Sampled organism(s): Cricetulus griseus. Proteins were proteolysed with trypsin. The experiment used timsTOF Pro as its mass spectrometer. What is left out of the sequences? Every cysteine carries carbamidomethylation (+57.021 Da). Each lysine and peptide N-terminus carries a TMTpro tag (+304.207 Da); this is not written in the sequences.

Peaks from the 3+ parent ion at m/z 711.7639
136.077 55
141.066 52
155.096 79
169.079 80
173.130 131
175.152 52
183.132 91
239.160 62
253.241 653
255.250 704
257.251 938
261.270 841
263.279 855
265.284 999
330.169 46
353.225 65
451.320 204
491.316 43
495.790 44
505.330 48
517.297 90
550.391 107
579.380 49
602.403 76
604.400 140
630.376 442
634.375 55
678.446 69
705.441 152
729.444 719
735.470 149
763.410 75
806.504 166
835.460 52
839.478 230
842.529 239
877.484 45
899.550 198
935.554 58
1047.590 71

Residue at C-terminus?
Lysine, i.e. K.

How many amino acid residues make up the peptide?
Residues: 15.

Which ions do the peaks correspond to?
451.320 [y1] | 550.391 [y2] | 678.446 [y3] | 735.470 [y4] | 806.504 [y5] | 935.554 [y6] | 517.297 [b2] | 630.376 [b3] | 729.444 [b4] | 842.529 [b5] | 899.550 [b6]

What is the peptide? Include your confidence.
* DPIVIGVTVEAGQVK | 0.99

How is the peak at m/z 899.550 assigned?
That peak, m/z 899.550, is b6: the first 6 residues (DPIVIG), charge 1+.

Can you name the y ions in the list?
y1, y2, y3, y4, y5 and y6.

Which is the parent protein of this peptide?
Eukaryotic translation initiation factor 5B (Eif5b, A0A8C2LV21), residues 1103 to 1117 (not unique: other genes encoding it, 1).

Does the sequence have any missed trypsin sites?
Zero.